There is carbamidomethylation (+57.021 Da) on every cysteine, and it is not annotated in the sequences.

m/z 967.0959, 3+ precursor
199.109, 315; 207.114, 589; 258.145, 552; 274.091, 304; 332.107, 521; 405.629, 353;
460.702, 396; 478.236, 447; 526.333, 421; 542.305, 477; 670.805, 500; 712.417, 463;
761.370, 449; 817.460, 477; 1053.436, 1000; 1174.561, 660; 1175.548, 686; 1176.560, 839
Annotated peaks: y4 at 478.236 | y9 at 1053.436 | b5 at 526.333 | b11 at 1174.561 | y2-H2O at 258.145 | y8-H2O^2 at 460.702 | int(SED) at 332.107
Assignment: AVIKNADMSEDMQQDAVDCATQAMEK (toss-up)

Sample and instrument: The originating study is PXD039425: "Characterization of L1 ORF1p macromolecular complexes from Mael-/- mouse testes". Derived from Mus musculus. Sample details: strain: C57BL/6; material: testis extract; genotype: Mael knockout; time: 3 months of age; treatment: anti-ORF1p immunoprecipitation; rnase treatment: none. The digestion used trypsin. Data were collected with HCD fragmentation on Q Exactive.